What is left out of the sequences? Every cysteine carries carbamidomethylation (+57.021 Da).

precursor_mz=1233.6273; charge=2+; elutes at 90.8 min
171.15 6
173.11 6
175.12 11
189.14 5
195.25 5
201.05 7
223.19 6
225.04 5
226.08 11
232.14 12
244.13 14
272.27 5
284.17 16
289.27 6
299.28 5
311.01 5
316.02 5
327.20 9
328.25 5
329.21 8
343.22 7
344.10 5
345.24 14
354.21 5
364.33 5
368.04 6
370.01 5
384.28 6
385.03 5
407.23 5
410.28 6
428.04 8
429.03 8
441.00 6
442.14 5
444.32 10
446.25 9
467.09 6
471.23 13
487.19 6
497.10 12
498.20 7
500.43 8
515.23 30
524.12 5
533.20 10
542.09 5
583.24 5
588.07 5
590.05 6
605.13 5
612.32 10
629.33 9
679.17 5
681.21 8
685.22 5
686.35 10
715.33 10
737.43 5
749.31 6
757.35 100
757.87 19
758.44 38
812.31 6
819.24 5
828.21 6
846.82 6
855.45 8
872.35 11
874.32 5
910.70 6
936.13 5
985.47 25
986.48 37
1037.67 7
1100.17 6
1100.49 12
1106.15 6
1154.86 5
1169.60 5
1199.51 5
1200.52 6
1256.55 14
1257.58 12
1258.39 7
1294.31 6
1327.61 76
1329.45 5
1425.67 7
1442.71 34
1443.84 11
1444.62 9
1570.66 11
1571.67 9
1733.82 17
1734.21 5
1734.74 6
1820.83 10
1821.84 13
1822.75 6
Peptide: TDKTSLSYKDAGVDIDAGNALVGR
How sure: 99%
PTMs: none | Calculated mass: 2465.2398 Da | Precursor mass error: +0.1 ppm | Explained intensity: 49% | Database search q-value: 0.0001 | Measured neutral mass: 2465.240 Da
Ions assigned:
m/z 175.12: y1
m/z 189.14: a2
m/z 232.14: y2
m/z 327.20: b3-H2O
m/z 345.24: b3
m/z 444.32: y4
m/z 446.25: b4
m/z 515.23: y5
m/z 533.20: b5
m/z 612.32: y6-NH3
m/z 629.33: y6
m/z 686.35: y7
m/z 715.33: b7-H2O
m/z 757.35: y8
m/z 872.35: y9
m/z 985.47: y10
m/z 1100.49: y11
m/z 1199.51: y12
m/z 1256.55: y13
m/z 1257.58: y13 isotope
m/z 1327.61: y14
m/z 1425.67: y15-NH3
m/z 1442.71: y15
m/z 1443.84: y15 isotope
m/z 1570.66: y16
m/z 1571.67: y16 isotope
m/z 1733.82: y17
m/z 1820.83: y18
m/z 1821.84: y18 isotope

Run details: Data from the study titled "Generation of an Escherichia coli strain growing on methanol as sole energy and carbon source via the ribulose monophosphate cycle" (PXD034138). Species sampled: Escherichia coli. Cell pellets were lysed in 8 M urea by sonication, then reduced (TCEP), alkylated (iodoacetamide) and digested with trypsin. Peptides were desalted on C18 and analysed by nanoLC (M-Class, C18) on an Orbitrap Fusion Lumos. Sample details: material: cells. Proteins were cut into peptides with trypsin. MS used: Orbitrap Fusion Lumos. Expect fragment mass errors of up to 0.5 m/z.